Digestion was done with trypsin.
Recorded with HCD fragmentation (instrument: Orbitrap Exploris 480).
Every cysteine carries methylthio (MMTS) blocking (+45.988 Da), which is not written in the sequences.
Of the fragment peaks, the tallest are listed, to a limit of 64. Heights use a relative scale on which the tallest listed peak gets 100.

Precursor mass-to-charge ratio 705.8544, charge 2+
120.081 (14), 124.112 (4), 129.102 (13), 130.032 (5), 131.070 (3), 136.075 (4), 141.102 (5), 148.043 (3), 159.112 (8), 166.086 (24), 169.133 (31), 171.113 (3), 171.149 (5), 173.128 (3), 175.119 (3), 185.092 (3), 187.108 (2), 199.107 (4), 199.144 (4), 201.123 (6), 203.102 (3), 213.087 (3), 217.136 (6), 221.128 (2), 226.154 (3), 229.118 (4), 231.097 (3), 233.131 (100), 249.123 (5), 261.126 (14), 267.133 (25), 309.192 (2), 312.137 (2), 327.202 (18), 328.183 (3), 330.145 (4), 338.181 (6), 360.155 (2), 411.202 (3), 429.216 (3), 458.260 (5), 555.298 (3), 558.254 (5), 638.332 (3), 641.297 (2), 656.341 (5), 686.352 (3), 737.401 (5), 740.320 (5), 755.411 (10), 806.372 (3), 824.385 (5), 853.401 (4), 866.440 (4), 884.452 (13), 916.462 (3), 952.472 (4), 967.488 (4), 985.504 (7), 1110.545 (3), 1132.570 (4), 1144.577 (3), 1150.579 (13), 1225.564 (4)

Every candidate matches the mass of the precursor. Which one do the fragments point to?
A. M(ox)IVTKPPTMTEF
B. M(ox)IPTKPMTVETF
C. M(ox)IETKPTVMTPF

(B)

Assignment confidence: 99%
Explained peaks: y1+ (166.086), y2+ (267.133), y7+ (824.385), y8+ (952.472), y10+ (1150.579), b2+ (261.126), b8+ (916.462), b10+ (1144.577), y2-H2O+ (249.123), y7-H2O+ (806.372), y10-H2O+ (1132.570), a2+ (233.131), int. PT-CO (171.113), int. TV-CO (173.128), int. PT (199.107), int. TV (201.123), int. ET-CO (203.102), int. ET-H2O (213.087), int. KP (226.154), int. VE (229.118), int. ET (231.097), int. PTK-H2O (309.192), int. PMT-H2O (312.137), int. PTK (327.202), int. PMT (330.145), int. PMTV (429.216), int. PTKPM (555.298), int. PMTVE (558.254), int. PTKPMT (656.341), imm(F) (120.081)